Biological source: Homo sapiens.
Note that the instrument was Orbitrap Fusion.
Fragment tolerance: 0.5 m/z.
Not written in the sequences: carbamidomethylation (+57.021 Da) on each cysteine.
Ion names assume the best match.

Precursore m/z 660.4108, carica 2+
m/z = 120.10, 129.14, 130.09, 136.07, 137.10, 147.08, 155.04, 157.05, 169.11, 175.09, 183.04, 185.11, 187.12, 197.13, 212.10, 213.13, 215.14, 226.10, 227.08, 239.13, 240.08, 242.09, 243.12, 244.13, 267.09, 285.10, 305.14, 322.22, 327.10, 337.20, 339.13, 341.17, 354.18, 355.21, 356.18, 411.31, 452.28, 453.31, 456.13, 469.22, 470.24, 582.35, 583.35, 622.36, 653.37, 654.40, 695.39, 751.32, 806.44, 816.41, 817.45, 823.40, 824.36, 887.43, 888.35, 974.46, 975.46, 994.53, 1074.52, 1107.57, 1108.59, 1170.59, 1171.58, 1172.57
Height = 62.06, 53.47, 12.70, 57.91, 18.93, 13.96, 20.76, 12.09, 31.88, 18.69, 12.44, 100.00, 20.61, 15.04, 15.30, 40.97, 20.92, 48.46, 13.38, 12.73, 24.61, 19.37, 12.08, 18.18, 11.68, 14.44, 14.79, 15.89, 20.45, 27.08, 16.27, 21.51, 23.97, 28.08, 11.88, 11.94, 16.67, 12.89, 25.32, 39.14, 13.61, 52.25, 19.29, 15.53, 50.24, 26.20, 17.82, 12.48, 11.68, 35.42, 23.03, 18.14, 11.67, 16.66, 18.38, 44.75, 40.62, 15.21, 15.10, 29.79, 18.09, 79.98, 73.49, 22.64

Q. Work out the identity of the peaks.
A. y1+ = 155.04 | a2+ = 185.11 | b2+ = 213.13 | y2+ or a3+ = 242.09 | y3-H2O+ = 337.20 | y3+ = 355.21 | y8++ or a5+ = 469.22 | y5+ = 582.35 | y5+ 13C = 583.35 | y6+ = 695.39 | y7-NH3+ = 806.44 | y7+ = 823.40 | y7+ 13C = 824.36 | y10+ = 1107.57 | y10+ 13C = 1108.59

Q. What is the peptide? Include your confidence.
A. {"VLGNLQLNLLSK[Label:13C(6)15N(2)]": 0.95}

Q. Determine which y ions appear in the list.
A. y1, y3, y5, y6, y7 and y10.

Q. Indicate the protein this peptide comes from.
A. Exocyst complex component 7 (EXOC7, Q9UPT5), residues 552 to 563.

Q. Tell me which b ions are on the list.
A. b2.

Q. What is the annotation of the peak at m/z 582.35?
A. The peak at m/z 582.35 is the ion y5+, which here means the last 5 residues (NLLSK), charge 1+.